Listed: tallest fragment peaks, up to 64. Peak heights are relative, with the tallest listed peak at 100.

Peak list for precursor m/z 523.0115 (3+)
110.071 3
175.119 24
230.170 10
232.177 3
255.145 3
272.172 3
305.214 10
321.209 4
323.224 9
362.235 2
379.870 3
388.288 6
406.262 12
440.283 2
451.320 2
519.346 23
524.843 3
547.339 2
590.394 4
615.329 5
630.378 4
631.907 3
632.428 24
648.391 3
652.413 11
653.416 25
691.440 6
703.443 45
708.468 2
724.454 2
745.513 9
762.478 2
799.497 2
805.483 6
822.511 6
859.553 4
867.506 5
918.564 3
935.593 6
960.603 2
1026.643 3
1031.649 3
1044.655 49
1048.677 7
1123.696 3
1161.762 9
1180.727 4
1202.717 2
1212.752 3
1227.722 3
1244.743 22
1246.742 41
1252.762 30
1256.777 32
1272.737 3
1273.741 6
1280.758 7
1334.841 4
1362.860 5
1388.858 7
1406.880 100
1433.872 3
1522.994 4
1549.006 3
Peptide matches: {"(tmtpro)-TILLNTK(tmtpro)R": 0.99}
Error: +0.8 ppm
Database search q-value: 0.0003
From protein: Ras GTPase-activating-like protein IQGAP1 (Iqgap1, Q9JKF1)
Location: 1383-1390
Precursor neutral mass: 1566.013 Da
Marked peaks: b3 632.428 | y1 175.119 | b2 519.346 | b1 406.262 | cleaved tag 305.214 | b4 745.513 | y7 1161.762 | y6 1048.677 | y4-NH3 805.483 | y5 935.593 | y4 822.511 | y3-NH3 691.440 | y2-NH3 590.394 | b5 859.553 | y5-NH3 918.564 | y6++ 524.843 | y6-NH3 1031.649 | b6 960.603 | y3 708.468

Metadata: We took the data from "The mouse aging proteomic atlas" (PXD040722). The sample material stems from Mus musculus. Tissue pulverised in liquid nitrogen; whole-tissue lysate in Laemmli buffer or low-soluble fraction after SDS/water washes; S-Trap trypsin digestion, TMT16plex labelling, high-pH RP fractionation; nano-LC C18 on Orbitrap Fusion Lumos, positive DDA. Recorded for this sample: strain: C57BL/6J; genotype: wild type; mixed in run: ages 6, 15, 24 and 30 months. The proteins had been digested by trypsin. MS instrument: Orbitrap Fusion Lumos.